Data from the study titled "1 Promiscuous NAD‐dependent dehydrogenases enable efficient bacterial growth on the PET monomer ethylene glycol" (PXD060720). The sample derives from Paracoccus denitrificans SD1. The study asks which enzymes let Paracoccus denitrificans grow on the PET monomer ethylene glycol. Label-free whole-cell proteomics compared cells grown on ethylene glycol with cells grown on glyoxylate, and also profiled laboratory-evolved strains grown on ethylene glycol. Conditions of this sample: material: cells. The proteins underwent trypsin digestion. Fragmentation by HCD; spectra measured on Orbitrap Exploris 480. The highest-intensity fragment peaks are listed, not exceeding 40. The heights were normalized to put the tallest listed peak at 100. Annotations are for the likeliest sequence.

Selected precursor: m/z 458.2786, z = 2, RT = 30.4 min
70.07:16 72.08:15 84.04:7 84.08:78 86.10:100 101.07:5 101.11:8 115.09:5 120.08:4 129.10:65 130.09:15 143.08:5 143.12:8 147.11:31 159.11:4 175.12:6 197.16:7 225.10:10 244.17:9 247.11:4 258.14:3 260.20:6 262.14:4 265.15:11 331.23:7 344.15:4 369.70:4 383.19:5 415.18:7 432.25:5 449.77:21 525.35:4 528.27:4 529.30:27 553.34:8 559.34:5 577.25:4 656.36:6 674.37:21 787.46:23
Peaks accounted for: 147.11 (y1 +K), 260.20 (y2 +L), 331.23 (y3 +A), 559.34 (y5 +VE), 674.37 (y6 +D), 787.46 (y7 +L), 656.36 (b6), 129.10 (y1-H2O), 130.09 (y1-NH3), 101.11 (a1), 449.77 (parent-NH3++), 344.15 (internal DVE), 415.18 (internal DVEA), 72.08 (V immonium), 84.04 (E-H2O immonium), 84.08 (K-NH3 immonium), 86.10 (L/I immonium)
Candidate peptides:
1) KLDVEALK 99%
Mods: none | Theoretical neutral mass: 914.5437 Da | Intensity explained: 72% | Cleavages seen: 6 of 7 | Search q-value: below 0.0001 | From protein: Catalase-peroxidase (katG, A1B4Z0) | Residues: 61-68 | Species: Paracoccus denitrificans | Measured neutral mass: 914.543 Da | Order not fixed by the main ion series: V4-E5